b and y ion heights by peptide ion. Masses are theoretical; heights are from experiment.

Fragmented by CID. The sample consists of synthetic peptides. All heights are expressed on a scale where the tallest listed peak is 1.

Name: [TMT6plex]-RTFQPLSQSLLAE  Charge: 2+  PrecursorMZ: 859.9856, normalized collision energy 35
peak 972.583 1.00 b6
peak 1387.790 0.78 b10
peak 957.525 0.61 y9
peak 1187.673 0.61 b8
peak 1059.615 0.50 b7
peak 1274.705 0.50 b9
peak 860.472 0.39 y8
peak 1500.874 0.22 b11
peak 532.298 0.06 y5
peak 660.356 0.06 y6
peak 1085.584 0.06 y10

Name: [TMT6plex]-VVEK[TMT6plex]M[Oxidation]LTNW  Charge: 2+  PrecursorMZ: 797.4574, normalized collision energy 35
peak 695.412 1.00 b8²⁺
peak 638.391 0.39 b7²⁺
peak 557.350 0.26 b3
peak 587.867 0.25 b6²⁺
peak 329.239 0.22 b1
peak 1265.676 0.20 y8
peak 531.325 0.17 b5²⁺
peak 457.807 0.16 b4²⁺
peak 1037.565 0.16 y6
peak 428.307 0.15 b2
peak 1166.608 0.12 y7
peak 914.608 0.11 b4
peak 680.307 0.09 y5
peak 1061.643 0.06 b5
peak 1174.727 0.05 b6
peak 1275.775 0.05 b7
peak 319.140 0.04 y2
peak 420.188 0.02 y3
peak 533.272 0.02 y4
peak 583.807 0.01 y7²⁺
peak 633.342 0.01 y8²⁺

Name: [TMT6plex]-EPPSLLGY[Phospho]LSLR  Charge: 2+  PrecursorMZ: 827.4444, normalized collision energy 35
peak 1295.676 1.00 y11
peak 359.213 0.60 b1
peak 648.342 0.54 y11²⁺
peak 1101.570 0.23 y9
peak 788.370 0.16 y6
peak 901.454 0.11 y7
peak 1198.623 0.10 y10
peak 866.518 0.09 b6
peak 753.434 0.07 b5
peak 640.350 0.05 b4
peak 1014.538 0.05 y8
peak 599.815 0.04 y10²⁺
peak 1279.654 0.04 b9
peak 488.319 0.03 y4
peak 1166.570 0.03 b8
peak 1479.770 0.03 b11
peak 375.235 0.02 y3
peak 456.266 0.02 b2
peak 731.349 0.02 y5
peak 923.540 0.02 b7

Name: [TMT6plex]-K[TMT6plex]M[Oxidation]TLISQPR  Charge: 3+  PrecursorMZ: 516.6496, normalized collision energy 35
peak 481.260 1.00 y8²⁺
peak 638.889 1.00 b7²⁺
peak 294.218 0.50 b1²⁺
peak 474.801 0.50 b4²⁺
peak 600.346 0.50 y5
peak 713.430 0.50 y6

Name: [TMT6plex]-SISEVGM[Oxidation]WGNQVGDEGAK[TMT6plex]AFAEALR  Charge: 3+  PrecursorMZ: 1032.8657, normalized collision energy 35
peak 696.396 1.00 y11²⁺
peak 631.875 0.23 y10²⁺
peak 745.429 0.23 b5
peak 1705.805 0.23 b14
peak 646.361 0.15 b4
peak 1074.555 0.15 y18²⁺
peak 1176.584 0.15 y20²⁺
peak 1226.118 0.15 y21²⁺
peak 1334.155 0.15 y23²⁺
peak 1461.739 0.15 b24²⁺
peak 1563.833 0.15 y13
peak 777.425 0.08 y7
peak 782.420 0.08 y13²⁺
peak 802.451 0.08 b6
peak 949.486 0.08 b7
peak 953.005 0.08 y16²⁺
peak 981.516 0.08 y17²⁺
peak 1135.566 0.08 b8
peak 1369.678 0.08 b22²⁺
peak 1391.784 0.08 y11
peak 1434.688 0.08 b11

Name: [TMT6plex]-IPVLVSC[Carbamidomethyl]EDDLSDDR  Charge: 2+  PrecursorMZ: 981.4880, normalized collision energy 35
peak 1619.722 1.00 y14
peak 343.254 0.35 b1
peak 605.289 0.31 y5
peak 1211.448 0.31 y10
peak 720.316 0.25 y6
peak 1242.660 0.23 b9
peak 1357.687 0.22 b10
peak 1310.516 0.17 y11
peak 751.528 0.15 b5
peak 1672.830 0.13 b13
peak 652.460 0.10 b4
peak 539.375 0.09 b3
peak 810.365 0.09 y14²⁺
peak 290.146 0.08 y2
peak 1423.601 0.08 y12
peak 606.228 0.07 y10²⁺
peak 835.343 0.07 y7
peak 964.385 0.07 y8
peak 1787.857 0.07 b14
peak 838.560 0.05 b6
peak 1124.416 0.05 y9
peak 1127.633 0.05 b8
peak 1470.771 0.04 b11
peak 440.307 0.02 b2
peak 405.173 0.01 y3
peak 492.205 0.01 y4
peak 712.304 0.01 y12²⁺
peak 1522.669 0.01 y13
peak 1557.803 0.01 b12

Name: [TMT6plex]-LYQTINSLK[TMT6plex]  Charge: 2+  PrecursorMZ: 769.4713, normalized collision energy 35
peak 690.435 1.00 y4
peak 1195.688 0.84 y8
peak 376.276 0.80 y1
peak 904.567 0.69 y6
peak 735.424 0.55 b4
peak 634.376 0.51 b3
peak 1032.625 0.51 y7
peak 343.254 0.49 b1
peak 576.392 0.43 y3
peak 803.519 0.43 y5
peak 506.318 0.41 b2
peak 1162.667 0.41 b8
peak 848.508 0.39 b5
peak 489.360 0.33 y2
peak 962.551 0.31 b6
peak 1049.583 0.29 b7
peak 598.348 0.06 y8²⁺
peak 516.816 0.02 y7²⁺

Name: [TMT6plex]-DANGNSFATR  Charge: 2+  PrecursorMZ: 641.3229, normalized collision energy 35
peak 937.449 1.00 y9
peak 345.197 0.80 b1
peak 1006.479 0.50 b8
peak 1107.527 0.45 b9
peak 788.374 0.40 b6
peak 935.442 0.40 b7
peak 866.411 0.30 y8
peak 416.234 0.25 b2
peak 530.277 0.25 b3
peak 701.342 0.25 b5
peak 752.369 0.25 y7
peak 587.299 0.20 b4
peak 494.272 0.15 y4
peak 581.304 0.15 y5
peak 433.709 0.10 y8²⁺
peak 347.204 0.05 y3
peak 695.347 0.05 y6